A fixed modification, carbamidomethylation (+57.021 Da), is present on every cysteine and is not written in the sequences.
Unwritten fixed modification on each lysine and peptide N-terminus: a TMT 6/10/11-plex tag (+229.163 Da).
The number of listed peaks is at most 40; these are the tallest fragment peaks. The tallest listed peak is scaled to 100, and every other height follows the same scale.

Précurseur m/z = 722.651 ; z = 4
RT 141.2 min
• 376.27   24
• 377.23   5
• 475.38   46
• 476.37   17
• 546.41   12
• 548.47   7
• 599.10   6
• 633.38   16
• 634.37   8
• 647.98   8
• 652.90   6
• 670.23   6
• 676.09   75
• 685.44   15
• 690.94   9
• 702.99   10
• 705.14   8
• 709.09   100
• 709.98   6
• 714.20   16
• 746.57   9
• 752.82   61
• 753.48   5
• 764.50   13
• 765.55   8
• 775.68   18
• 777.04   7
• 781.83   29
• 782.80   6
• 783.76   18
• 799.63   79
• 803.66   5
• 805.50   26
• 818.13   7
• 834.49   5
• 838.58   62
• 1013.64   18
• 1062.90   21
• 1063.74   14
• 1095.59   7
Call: VEFNVNYTQDLDKVMSAVK (prob. 0.99)
Theoretical neutral mass: 2886.5770 Da
Bond coverage: 10 of 18
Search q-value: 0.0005
Source protein: NIF3-like protein 1 (NIF3L1, Q9GZT8)
Species: Homo sapiens
Measured neutral mass: 2886.575 Da
Fragment annotation: y1 = 376.27, y2 = 475.38, y3 = 546.41, y4 = 633.38, y5 = 764.50, y13^3+ = 652.90, y14^3+ = 690.94, b7 = 1095.59, b11^2+ = 777.04, b12^2+ = 834.49, b14^2+ = 1062.90, y5-H2O = 746.57, y1 isotope = 377.23, y2 isotope = 476.37, y4 isotope = 634.37, y5 isotope = 765.55

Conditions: Source organism: Homo sapiens. Sample conditions: fraction: 18. enzyme=trypsin. Acquisition: CID on Orbitrap Fusion Lumos. Fragment masses are of low resolution, good to about 0.5 m/z.